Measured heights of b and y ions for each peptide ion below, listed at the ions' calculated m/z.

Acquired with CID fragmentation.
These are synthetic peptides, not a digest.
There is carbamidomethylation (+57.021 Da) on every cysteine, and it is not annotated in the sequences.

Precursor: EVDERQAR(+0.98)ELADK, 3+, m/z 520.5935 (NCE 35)
147.113/2 y1,223.634/1 y4^2+,229.118/9 b2,262.140/16 y2,288.155/3 y5^2+,333.177/40 y3,366.698/17 y6^2+,379.177/5 b6^2+,402.217/24 y7^2+,414.696/2 b7^2+
446.261/38 y4,466.246/9 y8^2+,473.188/1 b4,493.239/4 b8^2+,544.296/50 y9^2+,557.760/8 b9^2+,575.304/100 y5,608.818/36 y10^2+,614.302/2 b10^2+,629.289/2 b5
649.820/9 b11^2+,666.331/87 y11^2+,707.334/61 b12^2+,715.865/28 y12^2+,732.389/37 y6,803.426/10 y7

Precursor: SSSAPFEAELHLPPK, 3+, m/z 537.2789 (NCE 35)
175.071/4 b2,244.166/2 y2,333.140/2 b4,341.218/4 y3,452.766/2 y8^2+,454.302/1 y4,591.361/3 y5,639.348/30 y11^2+,674.867/14 y12^2+,718.383/100 y13^2+
761.899/4 y14^2+

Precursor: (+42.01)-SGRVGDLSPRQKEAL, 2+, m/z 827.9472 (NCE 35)
343.172/4 b3,442.241/1 b4,460.277/1 y4,499.262/2 b5,534.283/2 b10^2+,578.820/2 y10^2+,588.335/1 y5,598.313/2 b11^2+,607.330/1 y11^2+,614.289/100 b6
662.360/10 b12^2+,727.373/15 b7,744.436/2 y6,762.400/8 b14^2+,763.426/3 y14^2+,814.405/8 b8,841.489/7 y7,911.458/2 b9,928.521/9 y8,1041.605/90 y9
1067.559/2 b10,1156.632/2 y10,1195.618/2 b11,1213.654/4 y11,1312.722/4 y12

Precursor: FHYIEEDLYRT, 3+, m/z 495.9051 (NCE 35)
276.167/27 y2,285.135/2 b2,334.174/10 y5^2+,345.666/9 b5^2+,398.695/5 y6^2+,410.187/21 b6^2+,439.230/100 y3,448.198/2 b3,463.217/3 y7^2+,467.701/33 b7^2+
524.243/59 b8^2+,552.314/17 y4,561.282/7 b4,605.774/6 b9^2+,667.341/14 y5,669.820/1 y10^2+,683.825/38 b10^2+,690.325/13 b5,796.384/4 y6,819.367/8 b6
934.394/18 b7,1047.478/1 b8

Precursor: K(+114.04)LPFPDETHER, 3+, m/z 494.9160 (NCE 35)
175.119/1 y1,221.114/1 y3^2+,271.638/4 y4^2+,304.162/3 y2,336.159/4 y5^2+,356.229/34 b2,441.220/5 y3,442.199/31 y7^2+,471.240/1 b7^2+,515.733/8 y8^2+
542.268/5 y4,564.259/100 y9^2+,600.350/8 b4,620.801/6 y10^2+,654.815/1 b10^2+,671.311/4 y5,786.338/3 y6,812.430/2 b6,883.390/31 y7,941.473/1 b7

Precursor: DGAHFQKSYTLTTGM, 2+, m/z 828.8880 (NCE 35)
308.127/3 y3,381.152/4 b4,409.175/6 y4,522.259/2 y5,528.220/8 b5,565.282/1 y10^2+,568.262/3 b10^2+,623.307/5 y6,624.804/4 b11^2+,638.816/12 y11^2+
656.279/27 b6,675.328/10 b12^2+,707.345/22 y12^2+,725.852/9 b13^2+,742.864/2 y13^2+,754.362/100 b14^2+,771.375/55 y14^2+,784.374/11 b7,786.370/2 y7,871.406/2 b8
873.402/12 y8,1001.497/15 y9,1034.469/7 b9,1129.556/4 y10,1135.517/6 b10,1248.601/20 b11,1276.624/6 y11,1349.648/5 b12

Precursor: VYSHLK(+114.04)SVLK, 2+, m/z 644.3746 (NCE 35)
260.197/8 y2,263.139/5 b2,300.661/1 b5^2+,350.171/3 b3,359.265/4 y3,421.730/1 b6^2+,446.297/20 y4,465.246/1 b7^2+,469.793/44 y7^2+,487.230/13 b4
513.309/100 y8^2+,514.780/4 b8^2+,571.322/10 b9^2+,594.840/37 y9^2+,600.314/26 b5,688.435/45 y5,801.519/34 y6,842.452/16 b6,929.484/4 b7,938.578/13 y7
1025.610/27 y8,1028.552/10 b8,1141.636/22 b9,1188.674/2 y9

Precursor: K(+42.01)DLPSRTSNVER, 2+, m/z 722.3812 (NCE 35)
286.140/2 b2,399.224/2 b3,517.273/2 y4,523.273/2 y9^2+,570.804/3 b10^2+,579.815/100 y10^2+,604.305/1 y5,637.328/5 y11^2+,705.353/5 y6,927.489/2 b8
1041.532/2 b9,1140.601/2 b10,1269.643/10 b11

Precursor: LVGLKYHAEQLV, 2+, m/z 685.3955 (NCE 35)
213.160/8 b2,231.170/3 y2,270.181/10 b3,359.229/4 y3,383.265/9 b4,441.763/2 b8^2+,488.271/3 y4,494.267/2 y8^2+,506.285/11 b9^2+,511.360/7 b5
550.809/2 y9^2+,559.309/4 y5,570.314/69 b10^2+,579.319/25 y10^2+,626.856/100 b11^2+,628.854/10 y11^2+,674.424/6 b6,696.367/6 y6,811.482/23 b7,859.431/15 y7
882.520/18 b8,987.526/14 y8,1011.562/25 b9,1100.610/1 y9,1139.621/13 b10,1157.631/19 y10

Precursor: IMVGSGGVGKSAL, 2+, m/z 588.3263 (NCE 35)
203.139/5 y2,245.132/30 b2,287.682/3 y6^2+,290.171/5 y3,316.192/2 y7^2+,344.200/16 b3,344.703/4 y8^2+,388.219/1 y9^2+,401.222/6 b4,416.730/3 y10^2+
418.266/10 y4,443.744/6 b10^2+,466.264/31 y11^2+,475.287/45 y5,487.260/20 b11^2+,488.254/18 b5,522.779/100 b12^2+,531.784/16 y12^2+,545.275/10 b6,574.356/10 y6
602.297/4 b7,631.377/15 y7,688.399/24 y8,701.365/22 b8,758.387/8 b9,775.431/15 y9,832.452/48 y10,886.482/18 b10,931.521/64 y11,973.514/13 b11
1044.551/21 b12,1062.561/4 y12

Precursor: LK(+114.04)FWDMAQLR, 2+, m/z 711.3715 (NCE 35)
288.203/8 y2,356.229/22 b2,416.262/8 y3,460.226/1 y7^2+,487.299/11 y4,503.298/22 b3,567.774/5 b8^2+,618.339/27 y5,624.316/2 b9^2+,654.830/28 y9^2+
689.377/21 b4,733.366/23 y6,804.404/8 b5,919.445/33 y7,935.444/7 b6,1006.482/5 b7,1066.514/100 y8,1134.540/5 b8,1247.624/7 b9